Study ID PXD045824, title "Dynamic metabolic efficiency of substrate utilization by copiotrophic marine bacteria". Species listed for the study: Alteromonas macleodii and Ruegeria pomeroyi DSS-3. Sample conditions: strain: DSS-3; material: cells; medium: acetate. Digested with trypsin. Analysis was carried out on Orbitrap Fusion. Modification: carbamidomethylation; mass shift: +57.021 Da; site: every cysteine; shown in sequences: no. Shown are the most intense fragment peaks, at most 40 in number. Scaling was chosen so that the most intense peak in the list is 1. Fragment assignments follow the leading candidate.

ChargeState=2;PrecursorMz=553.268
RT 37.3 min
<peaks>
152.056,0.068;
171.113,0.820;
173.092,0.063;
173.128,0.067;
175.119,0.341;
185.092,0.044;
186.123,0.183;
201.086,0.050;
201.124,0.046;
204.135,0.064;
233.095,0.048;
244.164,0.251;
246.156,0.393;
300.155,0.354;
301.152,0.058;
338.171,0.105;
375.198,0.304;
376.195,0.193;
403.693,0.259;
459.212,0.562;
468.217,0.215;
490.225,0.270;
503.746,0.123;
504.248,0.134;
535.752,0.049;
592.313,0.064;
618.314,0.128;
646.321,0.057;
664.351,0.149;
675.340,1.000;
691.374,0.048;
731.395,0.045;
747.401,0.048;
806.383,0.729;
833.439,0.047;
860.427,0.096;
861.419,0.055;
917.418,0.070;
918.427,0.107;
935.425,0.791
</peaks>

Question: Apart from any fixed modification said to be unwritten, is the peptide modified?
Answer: No, none to report.

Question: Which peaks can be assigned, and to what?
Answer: 171.113 -> b(2) | 173.092 -> internal-EA-CO | 175.119 -> y(1) | 186.123 -> internal-GK | 201.086 -> internal-EA | 246.156 -> y(2) | 300.155 -> b(3) | 301.152 -> y(5)-NH3++ | 338.171 -> y(6)++ | 375.198 -> y(3) | 403.693 -> y(7)++ | 459.212 -> y(8)-H2O++ | 468.217 -> y(8)++ | 490.225 -> y(4) | 618.314 -> y(5) | 675.340 -> y(6) | 806.383 -> y(7) | 917.418 -> y(8)-H2O | 935.425 -> y(8)

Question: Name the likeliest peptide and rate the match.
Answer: GIEMGKDEAR (confidence 0.99)

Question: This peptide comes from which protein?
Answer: SMc04008-like domain-containing protein (SPO3602, Q5LMG1, Ruegeria pomeroyi), residues 56 to 65.

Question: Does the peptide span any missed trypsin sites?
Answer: 1, namely after K6.